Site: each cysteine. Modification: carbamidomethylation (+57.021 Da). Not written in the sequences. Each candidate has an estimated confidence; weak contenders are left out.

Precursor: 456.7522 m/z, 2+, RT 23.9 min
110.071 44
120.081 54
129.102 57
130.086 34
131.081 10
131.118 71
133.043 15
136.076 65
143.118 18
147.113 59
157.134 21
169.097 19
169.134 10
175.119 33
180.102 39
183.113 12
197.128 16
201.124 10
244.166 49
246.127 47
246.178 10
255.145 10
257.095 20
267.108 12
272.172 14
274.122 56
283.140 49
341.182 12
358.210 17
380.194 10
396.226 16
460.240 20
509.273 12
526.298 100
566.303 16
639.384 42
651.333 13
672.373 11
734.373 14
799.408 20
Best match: LCLPANPK, firm
Matched intensity: 53% | Cleavages seen: 6 of 7 | Protein match: Ras and Rab interactor 3 (RIN3, Q8TB24) | Residues: 34-41 | Protein's organism: Homo sapiens
Peaks accounted for:
y1 +K 147.113
y2 +P 244.166
y3 +N 358.210
y5 +PA 526.298
y6 +L 639.384
y7 +C 799.408
b2 +LC 274.122
y1-H2O 129.102
y1-NH3 130.086
y3-NH3 341.182
y5-NH3 509.273
b6-H2O 651.333
a2 246.127
int PAN 283.140
int PANP 380.194
int LPAN 396.226
immonium C(cam) 133.043

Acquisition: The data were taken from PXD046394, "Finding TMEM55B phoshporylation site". The sample analysed here came from Homo sapiens. Proteolytic enzyme: trypsin. Instrument: Orbitrap Fusion Lumos (fragmentation by HCD).